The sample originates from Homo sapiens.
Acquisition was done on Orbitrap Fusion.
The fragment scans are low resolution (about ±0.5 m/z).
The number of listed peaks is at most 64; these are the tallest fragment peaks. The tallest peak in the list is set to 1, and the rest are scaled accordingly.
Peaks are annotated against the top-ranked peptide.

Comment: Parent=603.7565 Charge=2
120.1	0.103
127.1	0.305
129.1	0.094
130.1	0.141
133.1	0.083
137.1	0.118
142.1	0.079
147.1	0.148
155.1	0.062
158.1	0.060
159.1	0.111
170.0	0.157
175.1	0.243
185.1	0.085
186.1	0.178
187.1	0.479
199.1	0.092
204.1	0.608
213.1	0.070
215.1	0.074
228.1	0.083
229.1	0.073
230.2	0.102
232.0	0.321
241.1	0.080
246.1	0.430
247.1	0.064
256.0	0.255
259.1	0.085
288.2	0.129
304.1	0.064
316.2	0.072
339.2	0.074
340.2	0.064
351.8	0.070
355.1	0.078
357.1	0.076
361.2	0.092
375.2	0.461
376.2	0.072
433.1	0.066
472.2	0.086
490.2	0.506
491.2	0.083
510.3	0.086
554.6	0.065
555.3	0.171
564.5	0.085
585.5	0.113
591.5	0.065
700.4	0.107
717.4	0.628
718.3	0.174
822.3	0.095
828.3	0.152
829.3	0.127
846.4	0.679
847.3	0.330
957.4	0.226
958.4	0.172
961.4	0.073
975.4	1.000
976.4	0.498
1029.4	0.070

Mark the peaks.
147.1 y1 +K, 717.4 y6, 846.4 y7 +E, 975.4 y8 +E, 232.0 b2 +C(cam)A, 490.2 b4 +EE, 129.1 y1-H2O, 130.1 y1-NH3, 957.4 y8-H2O, 1029.4 y9-NH3, 133.1 a1, 204.1 a2, 361.2 y3 or b3, 472.2 y4-NH3 or b4-H2O, 828.3 y7-H2O or b7-H2O, 491.2 b4+i, 718.3 y6+i, 847.3 y7+i, 976.4 y8+i

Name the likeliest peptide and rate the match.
{"C(cam)AEENNQVDK": "strong", "C(cam)AEENNQDVK": "very weak"}
The peaks leave doubt about the order of one residue pair.

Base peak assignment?
m/z: 975.4 | Ion: y8 | Description: the last 8 residues (EENNQVDK), charge 1+

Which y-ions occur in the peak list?
y1, y6, y7 and y8.

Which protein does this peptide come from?
Excitatory amino acid transporter 3 (SLC1A1, P43005), residues 343 to 352.